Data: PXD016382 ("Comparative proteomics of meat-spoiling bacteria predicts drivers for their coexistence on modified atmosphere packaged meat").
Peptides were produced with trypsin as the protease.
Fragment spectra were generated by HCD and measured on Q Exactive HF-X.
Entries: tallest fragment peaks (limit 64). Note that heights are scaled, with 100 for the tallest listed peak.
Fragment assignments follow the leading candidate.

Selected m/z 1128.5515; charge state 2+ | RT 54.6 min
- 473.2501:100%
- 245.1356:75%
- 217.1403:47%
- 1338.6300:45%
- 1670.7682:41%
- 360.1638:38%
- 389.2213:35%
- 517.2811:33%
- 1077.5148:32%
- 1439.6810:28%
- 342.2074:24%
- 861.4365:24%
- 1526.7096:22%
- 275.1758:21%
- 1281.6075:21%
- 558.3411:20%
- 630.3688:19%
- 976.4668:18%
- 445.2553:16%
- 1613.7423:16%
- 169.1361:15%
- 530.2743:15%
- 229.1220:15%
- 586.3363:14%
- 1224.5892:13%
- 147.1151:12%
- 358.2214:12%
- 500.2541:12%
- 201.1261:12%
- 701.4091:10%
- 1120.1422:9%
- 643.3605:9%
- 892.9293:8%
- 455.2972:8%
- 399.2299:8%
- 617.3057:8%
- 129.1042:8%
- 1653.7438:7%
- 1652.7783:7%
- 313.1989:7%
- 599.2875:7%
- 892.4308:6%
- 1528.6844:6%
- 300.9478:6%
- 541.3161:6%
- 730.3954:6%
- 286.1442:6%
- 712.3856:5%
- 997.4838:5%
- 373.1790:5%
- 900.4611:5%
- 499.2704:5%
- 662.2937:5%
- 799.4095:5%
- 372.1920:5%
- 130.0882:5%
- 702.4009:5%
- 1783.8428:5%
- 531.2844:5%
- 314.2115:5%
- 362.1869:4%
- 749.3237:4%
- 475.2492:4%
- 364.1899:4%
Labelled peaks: [(147.12, "y1"), (275.18, "y3"), (389.22, "y4"), (517.28, "y5"), (630.37, "y6"), (701.41, "y7"), (861.44, "y8"), (976.47, "y9"), (1077.51, "y10"), (1224.59, "y11"), (1281.61, "y12"), (1338.63, "y13"), (1439.68, "y14"), (1526.71, "y15"), (1613.74, "y16"), (1670.77, "y17"), (1783.84, "y18"), (892.43, "y18++"), (245.14, "b2"), (358.22, "b3"), (473.25, "b4"), (586.34, "b5"), (643.36, "b6"), (730.40, "b7"), (129.10, "y1-H2O"), (130.09, "y1-NH3"), (201.13, "y2-NH3"), (372.19, "y4-NH3"), (500.25, "y5-NH3"), (1653.74, "y17-NH3"), (997.48, "y20-H2O++"), (712.39, "b7-H2O"), (799.41, "b8-H2O"), (900.46, "b9-H2O"), (217.14, "a2"), (445.26, "a4"), (558.34, "a5"), (702.40, "a7"), (229.12, "LD internal"), (286.14, "DIG internal"), (342.21, "LDI internal"), (360.16, "MLD internal"), (373.18, "DIGS internal"), (399.23, "LDIG internal"), (892.93, "y18++ M+1")]
Plausible peptides:
  IMLDIGSSTGGFTDC(cam)ALQNGAK | confident
PTMs: carbamidomethylation on C15; Molecular formula: C94H154N26O34S2; Theoretical neutral mass: 2255.0562 Da; Mass error: +14.3 ppm; Bonds covered: 19 of 21; Source protein: Putative 2'-O-ribose RNA methyltransferase (yqxC, A0A1D2JWQ7); Protein's organism: Brochothrix thermosphacta; Observed mass: 2255.088 Da